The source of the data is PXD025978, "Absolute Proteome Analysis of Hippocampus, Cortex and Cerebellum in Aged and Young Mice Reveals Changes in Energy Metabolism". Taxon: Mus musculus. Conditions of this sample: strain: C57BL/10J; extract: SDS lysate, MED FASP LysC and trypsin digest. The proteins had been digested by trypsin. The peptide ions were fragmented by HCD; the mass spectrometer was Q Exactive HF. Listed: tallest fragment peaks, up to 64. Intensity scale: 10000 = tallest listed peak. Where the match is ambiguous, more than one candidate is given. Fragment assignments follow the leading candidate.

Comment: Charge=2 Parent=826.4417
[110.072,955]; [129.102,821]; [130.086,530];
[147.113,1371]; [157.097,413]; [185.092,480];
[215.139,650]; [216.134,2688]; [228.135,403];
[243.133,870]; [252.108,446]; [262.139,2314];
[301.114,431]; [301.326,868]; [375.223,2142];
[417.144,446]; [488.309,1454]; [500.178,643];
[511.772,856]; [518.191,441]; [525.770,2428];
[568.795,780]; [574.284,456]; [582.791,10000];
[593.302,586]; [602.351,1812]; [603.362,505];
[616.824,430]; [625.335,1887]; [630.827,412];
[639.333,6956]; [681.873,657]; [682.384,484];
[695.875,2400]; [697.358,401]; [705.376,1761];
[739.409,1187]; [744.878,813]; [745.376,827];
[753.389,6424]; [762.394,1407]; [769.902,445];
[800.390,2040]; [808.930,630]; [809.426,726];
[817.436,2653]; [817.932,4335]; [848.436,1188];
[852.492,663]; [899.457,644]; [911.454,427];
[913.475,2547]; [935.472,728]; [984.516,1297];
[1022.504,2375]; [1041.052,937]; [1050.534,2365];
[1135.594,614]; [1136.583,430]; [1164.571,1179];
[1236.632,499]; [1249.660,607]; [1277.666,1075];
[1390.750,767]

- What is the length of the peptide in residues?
  It has 14 residues.

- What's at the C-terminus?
  K, that is, lysine.

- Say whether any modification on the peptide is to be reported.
  None to report.

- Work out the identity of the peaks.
  y1 at 147.113, y2 at 262.139, y3 at 375.223, y4 at 488.309, y5 at 602.351, y6 at 739.409, y7 at 852.492, y12(2+) at 705.376, y13(2+) at 769.902, b2 at 243.133, b7 at 800.390, b8 at 913.475, b9 at 1050.534, b9(2+) at 525.770, b10 at 1164.571, b10(2+) at 582.791, b11 at 1277.666, b11(2+) at 639.333, b12 at 1390.750, b12(2+) at 695.875, b13(2+) at 753.389, y1-H2O at 129.102, y1-NH3 at 130.086, b13-NH3(2+) at 744.878, a2 at 215.139, a10 at 1136.583, a11 at 1249.660, precursor-H2O(2+) at 817.436, precursor-NH3(2+) at 817.932, internal NL at 228.135, internal HN at 252.108, imm H at 110.072, b13-NH3(2+) iso1 at 745.376

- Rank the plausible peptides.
  IEASRNELHNLLDK (secure)

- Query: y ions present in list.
  y1, y2, y3, y4, y5, y6, y7, y12 and y13.

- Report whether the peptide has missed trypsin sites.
  Yes: after R5 (1 in all).